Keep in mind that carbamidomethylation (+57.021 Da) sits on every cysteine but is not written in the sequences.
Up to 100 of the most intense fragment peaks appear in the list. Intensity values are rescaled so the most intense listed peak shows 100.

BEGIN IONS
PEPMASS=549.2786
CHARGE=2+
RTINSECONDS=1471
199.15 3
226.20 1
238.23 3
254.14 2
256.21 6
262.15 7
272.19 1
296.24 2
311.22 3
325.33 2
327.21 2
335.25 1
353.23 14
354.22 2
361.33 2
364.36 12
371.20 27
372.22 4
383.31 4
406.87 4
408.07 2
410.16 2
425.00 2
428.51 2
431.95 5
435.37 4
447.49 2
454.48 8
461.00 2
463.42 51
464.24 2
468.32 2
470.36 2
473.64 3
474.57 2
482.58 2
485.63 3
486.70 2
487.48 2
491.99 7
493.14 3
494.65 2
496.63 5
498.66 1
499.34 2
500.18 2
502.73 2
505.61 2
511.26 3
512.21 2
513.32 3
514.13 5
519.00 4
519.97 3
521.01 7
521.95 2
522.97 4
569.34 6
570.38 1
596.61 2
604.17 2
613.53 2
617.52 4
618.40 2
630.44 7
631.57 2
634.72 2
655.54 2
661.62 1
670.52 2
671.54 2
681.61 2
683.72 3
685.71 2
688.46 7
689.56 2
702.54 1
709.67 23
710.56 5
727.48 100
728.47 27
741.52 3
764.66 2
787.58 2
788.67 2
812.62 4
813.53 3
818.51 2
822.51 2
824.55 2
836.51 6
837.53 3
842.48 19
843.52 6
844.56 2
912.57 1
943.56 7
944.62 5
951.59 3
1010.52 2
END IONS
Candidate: GPTDPTPAVDK (0.99)
Chemical formula: C47H76N12O18
Theoretical neutral mass: 1096.5401 Da
Precursor mass error: +2.4 ppm
Share of listed intensity explained: 60%
Cleavages seen: 8 of 10
Protein match: 6-phosphogluconate dehydrogenase, decarboxylating (gnd, B2NIV9)
Observed mass: 1096.543 Da
Residues the ladder does not order: G1-P2, P7-A8
Annotated peaks:
262.15,y2
361.33,y3
630.44,y6
727.48,y7
364.36,y7^2
842.48,y8
943.56,y9
256.21,b3
371.20,b4
468.32,b5
569.34,b6
836.51,b9
951.59,b10
824.55,y8-H2O
463.42,y9-H2O^2
238.23,b3-H2O
353.23,b4-H2O
354.22,b4-H2O+i
372.22,b4+i
570.38,b6+i
631.57,y6+i
728.47,y7+i
837.53,b9+i
843.52,y8+i
944.62,y9+i

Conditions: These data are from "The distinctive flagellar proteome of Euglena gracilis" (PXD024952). In terms of species, the sample is from Euglena gracilis. Sample details: strain: Z1; medium: Hutner's medium; material: flagellar fraction. Digestion of the proteins employed trypsin. Fragmentation by CID; spectra measured on LTQ Orbitrap Velos. Fragment tolerance: 0.5 m/z.